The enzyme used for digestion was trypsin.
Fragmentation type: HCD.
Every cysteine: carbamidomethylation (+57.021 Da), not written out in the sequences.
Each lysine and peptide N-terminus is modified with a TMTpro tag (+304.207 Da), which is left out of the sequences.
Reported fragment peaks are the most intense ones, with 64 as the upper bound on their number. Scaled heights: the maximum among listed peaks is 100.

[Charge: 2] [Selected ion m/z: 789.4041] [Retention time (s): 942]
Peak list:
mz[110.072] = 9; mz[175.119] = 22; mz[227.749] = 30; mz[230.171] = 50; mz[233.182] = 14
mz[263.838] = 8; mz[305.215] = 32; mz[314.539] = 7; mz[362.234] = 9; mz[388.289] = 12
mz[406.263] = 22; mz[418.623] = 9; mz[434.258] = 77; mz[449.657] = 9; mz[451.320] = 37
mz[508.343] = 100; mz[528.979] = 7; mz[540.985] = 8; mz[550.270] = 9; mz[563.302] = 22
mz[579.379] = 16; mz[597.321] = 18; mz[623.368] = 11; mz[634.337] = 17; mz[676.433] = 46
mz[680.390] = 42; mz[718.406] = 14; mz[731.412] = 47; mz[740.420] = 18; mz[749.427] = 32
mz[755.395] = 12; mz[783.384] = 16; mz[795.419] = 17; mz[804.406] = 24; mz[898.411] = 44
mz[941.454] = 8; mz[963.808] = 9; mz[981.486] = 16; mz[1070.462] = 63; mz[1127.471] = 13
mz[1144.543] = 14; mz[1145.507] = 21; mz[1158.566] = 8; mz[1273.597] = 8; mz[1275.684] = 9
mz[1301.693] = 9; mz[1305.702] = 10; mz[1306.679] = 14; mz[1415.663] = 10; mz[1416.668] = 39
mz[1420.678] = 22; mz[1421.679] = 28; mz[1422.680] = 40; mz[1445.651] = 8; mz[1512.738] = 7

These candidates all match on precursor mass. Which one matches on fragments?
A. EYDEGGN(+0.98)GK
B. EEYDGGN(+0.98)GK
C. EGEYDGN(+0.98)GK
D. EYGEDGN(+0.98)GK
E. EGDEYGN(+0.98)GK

EYGEDGN(+0.98)GK, labeled D. Matches among the b and y ions: 11 for A, 10 for B, 11 for C, 13 for D and 9 for E.

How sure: almost certain
Labelled peaks: 305.215 [intact tag] | 406.263 [a1] | 434.258 [b1] | 451.320 [y1] | 508.343 [y2] | 597.321 [b2] | 623.368 [y3] | 680.390 [y4] | 755.395 [a4] | 783.384 [b4] | 795.419 [y5] | 898.411 [b5] | 981.486 [y7] | 1070.462 [b7] | 1127.471 [b8] | 1144.543 [y8]